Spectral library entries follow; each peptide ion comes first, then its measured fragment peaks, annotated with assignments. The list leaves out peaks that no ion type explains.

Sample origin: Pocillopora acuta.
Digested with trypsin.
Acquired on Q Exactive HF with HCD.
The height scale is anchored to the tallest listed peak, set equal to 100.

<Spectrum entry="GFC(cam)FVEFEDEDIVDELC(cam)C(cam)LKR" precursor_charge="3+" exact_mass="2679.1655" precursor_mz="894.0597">
<peak_mz>201.1232 205.0971 219.1492 229.1182 245.0766 247.1431 249.1228 277.1179 280.1112 303.2126 308.1059 360.1044 365.1275 376.1872 407.1736 489.1451 512.1938 576.3328 653.3368 736.3605 775.3772 832.8818 849.4459 888.3991 897.4023 970.9406 978.4850 1026.4574 1035.4635 1075.5137 1076.4886 1084.9960 1093.5128 1158.5380 1175.5724 1192.5817 1305.6720 1420.6880 1549.7439 1664.7627 1793.8301</peak_mz>
<i>17 18 12 20 13 10 14 16 42 10 35 13 70 13 19 9 9 16 9 32 13 17 28 10 18 44 47 20 43 9 13 29 95 19 9 100 33 33 14 25 12</i>
<label>"VE-CO internal" "b2" "FV-CO internal" "VE internal" "ED internal" "FV internal" "EF-CO internal" "EF internal" "FC(cam)-CO internal" "y2" "FC(cam) internal" "DED internal" "b3" "FVE internal" "C(cam)FV internal" "EDED internal" "b4" "y4" "y10^2+" "y5" "y12^2+" "y13^2+" "y6" "p-NH3^3+" "y14^2+" "y15^2+" "y7" "y16-H2O^2+" "y16^2+" "y8-H2O" "y8-NH3" "y17^2+" "y8" "y18^2+" "y9-NH3" "y9" "y10" "y11" "y12" "y13" "y14"</label>
</Spectrum>
Estimated probability: 99%

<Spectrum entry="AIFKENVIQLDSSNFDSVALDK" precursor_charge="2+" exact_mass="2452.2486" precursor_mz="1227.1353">
<peak_mz>185.1283 262.1402 276.1708 343.1617 375.2237 444.2084 446.2623 471.2587 545.3352 571.3242 589.3361 632.3622 703.3817 747.3868 785.4205 802.4474 894.4508 915.5289 1008.5006 1043.5955 1095.5345 1135.0820 1156.6852 1182.5602 1218.6190 1271.6995 1297.5927 1410.6758 1520.7466 1521.7184 1538.7329 1651.8159 1750.8804 1821.8928 1864.9375 1993.9799</peak_mz>
<i>21 30 57 25 32 56 80 16 15 24 41 67 35 26 16 79 22 48 22 30 28 17 22 65 33 25 73 65 20 49 65 100 25 17 33 26</i>
<label>"b2" "y2" "FK internal" "ENV internal" "y3" "QLDS internal" "y4" "KENV internal" "y5" "b5-H2O" "b5" "y6" "b6" "y7" "b7-NH3" "b7" "y8" "b8" "y9" "b9" "y10" "y20^2+" "b10" "y11" "p-NH3^2+" "b11" "y12" "y13" "y14-H2O" "y14-NH3" "y14" "y15" "y16" "b16" "y17" "y18"</label>
</Spectrum>
Estimated probability: 99%

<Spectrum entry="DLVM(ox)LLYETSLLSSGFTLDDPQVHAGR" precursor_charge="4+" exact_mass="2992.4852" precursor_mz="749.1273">
<peak_mz>213.1602 215.1385 227.1753 229.1187 232.1404 247.1109 261.1257 293.1140 303.1773 306.1445 328.1864 374.2115 382.7115 440.2353 445.1894 475.2223 497.7376 539.3047 554.2792 588.3058 604.8006 678.3378 701.3900 706.8463 764.4161 793.8795 850.4271 864.4537 879.4472 993.4929 994.4724 1094.5432 1107.5547 1163.5634 1208.6000</peak_mz>
<i>6 7 6 23 10 6 6 6 17 6 9 8 18 42 7 17 6 10 9 19 20 10 27 17 100 24 15 17 23 19 50 6 24 9 25</i>
<label>"LV internal" "TL internal" "LL internal" "b2" "y2" "VM(ox) internal" "M(ox)L internal" "YE internal" "y3" "GFT internal" "b3" "M(ox)LL internal" "y7^2+" "y4" "TLDD internal" "b4" "y9^2+" "y5" "y10^2+" "b5" "y11^2+" "y12^2+" "b6" "y13^2+" "y7" "y15^2+" "y16^2+" "b7" "y8" "b8" "y9" "b9" "y10" "b10-H2O" "y11"</label>
</Spectrum>
Estimated probability: 99%

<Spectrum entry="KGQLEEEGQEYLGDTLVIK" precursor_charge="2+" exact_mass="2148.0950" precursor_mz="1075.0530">
<peak_mz>260.1967 359.2636 556.3138 564.7650 573.3984 646.2950 685.3588 745.4499 814.3958 830.3753 839.3817 887.4285 999.4777 1066.0399 1066.5403 1128.5142 1150.6407 1291.5808 1335.7191 1404.6617 1464.7660 1465.7654 1576.7224 1593.8004 1722.8597 1790.8583 1889.9098</peak_mz>
<i>100 49 30 27 54 42 35 45 60 57 82 28 40 37 75 76 29 79 62 58 28 28 56 37 36 39 41</i>
<label>"y2" "y3" "b5" "b10^2+" "y5" "b11^2+" "b6" "y7" "b7" "b15-H2O^2+" "b15^2+" "b16-NH3^2+" "b9" "p-H2O^2+" "p-NH3^2+" "b10" "y10" "b11" "y12" "b12" "y13" "y13 isotope" "b14" "y14" "y15" "b16" "b17"</label>
</Spectrum>
Estimated probability: 99%

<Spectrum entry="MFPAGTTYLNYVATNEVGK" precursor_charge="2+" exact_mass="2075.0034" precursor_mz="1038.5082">
<peak_mz>147.1127 169.0971 204.1341 226.1183 229.1181 251.1211 279.1157 303.2023 327.1664 376.1673 377.1790 416.1775 428.2170 432.2448 546.2903 591.2764 647.3356 701.3417 718.3728 817.4411 890.4483 899.4526 964.4550 980.5075 1077.5266 1094.5450 1190.6001 1207.6305 1370.6947 1471.7417 1572.7991 1629.8130 1700.8503 1797.9054</peak_mz>
<i>12 39 52 41 11 91 39 31 32 17 11 11 16 13 30 20 47 11 100 60 26 66 15 54 12 98 10 75 63 48 18 39 22 26</i>
<label>"y1" "PA internal" "y2" "PAG internal" "EV internal" "a2" "b2" "y3" "PAGT internal" "b3" "NYV internal" "ATNE internal" "PAGTT internal" "y4" "y5" "PAGTTY internal" "y6" "y7-NH3" "y7" "y8" "y17-H2O^2+" "y17^2+" "b9-H2O" "y9" "y10-NH3" "y10" "y11-NH3" "y11" "y12" "y13" "y14" "y15" "y16" "y17"</label>
</Spectrum>
Estimated probability: 99%

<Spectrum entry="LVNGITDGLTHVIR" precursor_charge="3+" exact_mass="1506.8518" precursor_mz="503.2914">
<peak_mz>110.0715 175.1189 185.1648 213.1598 285.1561 288.2026 387.2708 398.2447 455.7587 497.2737 506.2828 524.3314 582.3334 591.3408 625.3802 639.8442 640.3442 648.3594 795.4855 910.5118 1011.5578</peak_mz>
<i>25 49 100 31 23 14 10 10 7 8 24 16 9 7 24 7 8 8 32 25 69</i>
<label>"Imm-H" "y1" "a2" "b2" "NGI internal" "y2" "y3" "y7^2+" "y8^2+" "y9-H2O^2+" "y9^2+" "y4" "y11-H2O^2+" "y11^2+" "y5" "y12-NH3^2+" "y12-NH3^2+ isotope" "y12^2+" "y7" "y8" "y9"</label>
</Spectrum>
Estimated probability: 99%